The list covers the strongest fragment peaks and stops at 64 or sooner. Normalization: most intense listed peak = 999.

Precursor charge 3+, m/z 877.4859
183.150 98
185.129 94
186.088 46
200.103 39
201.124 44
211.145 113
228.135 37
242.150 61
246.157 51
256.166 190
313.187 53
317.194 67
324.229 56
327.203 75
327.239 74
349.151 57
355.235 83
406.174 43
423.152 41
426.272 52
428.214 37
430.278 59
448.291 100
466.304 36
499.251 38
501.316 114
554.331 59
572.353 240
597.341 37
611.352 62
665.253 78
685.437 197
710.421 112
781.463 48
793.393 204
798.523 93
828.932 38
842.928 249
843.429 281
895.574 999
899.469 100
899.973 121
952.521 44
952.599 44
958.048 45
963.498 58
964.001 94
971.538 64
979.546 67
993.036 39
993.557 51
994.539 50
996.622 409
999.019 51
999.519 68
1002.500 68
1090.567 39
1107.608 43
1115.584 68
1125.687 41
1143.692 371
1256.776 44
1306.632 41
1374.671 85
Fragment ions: 895.574 (y9) | 996.622 (y10) | 1143.692 (y11) | 572.353 (y6) | 685.437 (y7) | 256.166 (b3) | 501.316 (y5) | 211.145 (int(PL)) | 710.421 (b8) | 448.291 (y9++) | 183.150 (int(PL-CO)) | 185.129 (b2) | 798.523 (y8) | 1374.671 (b15) | 355.235 (b4) | 327.203 (int(AAIA)) | 327.239 (a4) | 1115.584 (b12) | 317.194 (y3) | 611.352 (b7) | 242.150 (int(AAV)) | 554.331 (b6) | 430.278 (y4) | 324.229 (int(PLL)) | 313.187 (int(AAVA)) | 426.272 (b5) | 246.157 (y2) | 781.463 (b9) | 186.088 (int(QG)) | 1256.776 (y12) | 952.521 (b11) | 406.174 (int(AGNY)) | 1125.687 (y11-H2O) | 423.152 (int(YGSD)) | 200.103 (int(AQ)) | 228.135 (int(GVA)) | 466.304 (int(PLLAA))
Putative peptide: LAAVAQGVAGNYGSDLFTPLLAAIAAR
Conf.: 99%
Other contenders: n/a
Modifications: none | Molecular formula: C119H192N32O35 | Mass error: +5.0 ppm | Share of listed intensity explained: 68% | Bonds covered: 21 of 26 | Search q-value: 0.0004 | Species: Candidatus Nitrospira | Precursor neutral mass: 2629.436 Da | Order taken from the database: L1-A2, G10-N11, G13-D15, A26-R27

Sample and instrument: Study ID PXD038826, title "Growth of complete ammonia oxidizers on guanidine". The biological material was derived from Candidatus Nitrospira inopinata. Cells lysed in urea/thiourea, reduced with DTT, alkylated with iodoacetamide, trypsin digested, desalted on C18 ZipTips; nanoLC-MS on Q Exactive HF, Orbitrap MS 350-1550 m/z at 120,000 resolution. Digestion protease: trypsin. Peptides were fragmented with HCD and the spectra were recorded on Q Exactive HF.